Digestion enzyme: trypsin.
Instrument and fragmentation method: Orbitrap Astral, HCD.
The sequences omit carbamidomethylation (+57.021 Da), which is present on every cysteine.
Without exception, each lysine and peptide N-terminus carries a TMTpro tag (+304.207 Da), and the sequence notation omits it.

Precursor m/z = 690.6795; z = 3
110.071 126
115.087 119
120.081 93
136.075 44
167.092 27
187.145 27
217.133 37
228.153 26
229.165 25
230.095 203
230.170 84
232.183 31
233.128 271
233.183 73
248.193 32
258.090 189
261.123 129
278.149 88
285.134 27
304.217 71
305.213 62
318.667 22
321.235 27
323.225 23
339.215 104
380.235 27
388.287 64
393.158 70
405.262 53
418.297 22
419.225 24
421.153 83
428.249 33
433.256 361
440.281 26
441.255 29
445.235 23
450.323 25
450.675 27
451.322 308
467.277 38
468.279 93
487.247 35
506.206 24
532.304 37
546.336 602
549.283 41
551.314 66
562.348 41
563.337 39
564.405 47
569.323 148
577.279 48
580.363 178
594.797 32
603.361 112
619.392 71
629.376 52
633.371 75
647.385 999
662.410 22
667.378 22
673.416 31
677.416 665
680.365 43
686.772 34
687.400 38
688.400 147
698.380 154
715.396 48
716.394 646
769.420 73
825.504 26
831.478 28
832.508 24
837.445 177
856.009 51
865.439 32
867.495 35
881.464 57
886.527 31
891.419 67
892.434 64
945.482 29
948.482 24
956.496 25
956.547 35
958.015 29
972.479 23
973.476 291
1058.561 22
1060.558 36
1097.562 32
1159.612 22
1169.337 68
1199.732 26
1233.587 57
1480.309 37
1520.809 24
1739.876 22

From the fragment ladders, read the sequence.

The precursor ion (m/z 690.6795, charge 3+) has a neutral mass of 2069.017 Da.

y ions, from the C-terminus, starting at water plus a proton (19.018):
y1 451.322: +432.304 = K(+304.21)
y2 580.363: +129.041 = E
y3 677.416: +97.053 = P
y4 837.445: +160.029 = C(+57.02)
y6 1097.562: +260.117 = possibly L/I + M(+15.99), or P + Y (order not shown)
Taking the last y ion from MH+ leaves 972.46 = a gap that this step does not resolve

Stepping through the b ions from the N-terminus, beginning from a proton (1.007):
b1 468.279: +467.272 = Y with the terminal +304.21
b2 569.323: +101.044 = T
b3 716.394: +147.071 = F
b5 973.476: +257.082 = possibly C(+57.02) + P, or E + Q (order not shown)
b7 1233.587: +260.111 = possibly L/I + M(+15.99), or P + Y (order not shown)

Combined: YTF[257.082][260.111]CPEK. These steps give only the mass of each gap.

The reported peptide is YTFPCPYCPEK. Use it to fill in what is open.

PC(+57.02) weighs 257.083, for the gap of 257.082.
PY weighs 260.116, for the gap of 260.111.
The peptide's calculated mass is 2069.025 Da.

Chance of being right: 0.99
Fragment ions:
imm F	120.08
imm Y	136.08
cleaved tag	305.21
y3++	339.22
y4++	419.23
internal-CPY	421.15
a1+	440.28
y1+	451.32
b1+	468.28
internal-TFPC	506.21
y6++	549.28
b2-H2O+	551.31
y2-H2O+	562.35
y2-NH3+	563.34
b2+	569.32
y2+	580.36
y3+	677.42
a3+	688.40
b3-H2O+	698.38
b3+	716.39
y4+	837.45
a5+	945.48
b5+	973.48
y6+	1097.56
b7+	1233.59